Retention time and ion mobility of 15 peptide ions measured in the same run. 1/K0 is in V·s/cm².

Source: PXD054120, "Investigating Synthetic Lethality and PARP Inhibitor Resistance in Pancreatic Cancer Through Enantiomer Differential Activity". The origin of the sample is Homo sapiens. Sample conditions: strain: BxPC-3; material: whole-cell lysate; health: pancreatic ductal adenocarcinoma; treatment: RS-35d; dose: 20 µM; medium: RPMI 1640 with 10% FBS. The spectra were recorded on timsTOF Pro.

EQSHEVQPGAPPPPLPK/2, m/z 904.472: 21.4 min, 1/K0 1.144
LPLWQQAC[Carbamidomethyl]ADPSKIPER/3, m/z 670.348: 34.2 min, 1/K0 0.918
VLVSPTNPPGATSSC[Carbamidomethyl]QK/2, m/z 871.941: 23.8 min, 1/K0 1.086
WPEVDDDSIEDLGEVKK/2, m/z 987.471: 38.6 min, 1/K0 1.174
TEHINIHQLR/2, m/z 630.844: 17.4 min, 1/K0 0.956
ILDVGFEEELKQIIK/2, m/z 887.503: 50.2 min, 1/K0 1.213
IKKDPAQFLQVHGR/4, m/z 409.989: 20.7 min, 1/K0 0.768
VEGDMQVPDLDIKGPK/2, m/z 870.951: 33.9 min, 1/K0 1.134
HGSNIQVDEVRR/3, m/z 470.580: 14.1 min, 1/K0 0.798
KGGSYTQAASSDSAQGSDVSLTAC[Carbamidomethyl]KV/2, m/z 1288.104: 25.6 min, 1/K0 1.248
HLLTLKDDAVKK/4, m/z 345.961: 17.1 min, 1/K0 0.730
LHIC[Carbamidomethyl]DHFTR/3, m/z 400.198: 19.6 min, 1/K0 0.747
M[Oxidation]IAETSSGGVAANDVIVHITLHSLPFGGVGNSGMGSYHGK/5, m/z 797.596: 45.3 min, 1/K0 1.043
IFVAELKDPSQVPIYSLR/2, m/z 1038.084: 43.2 min, 1/K0 1.280
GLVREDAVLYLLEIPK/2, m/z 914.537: 51.7 min, 1/K0 1.215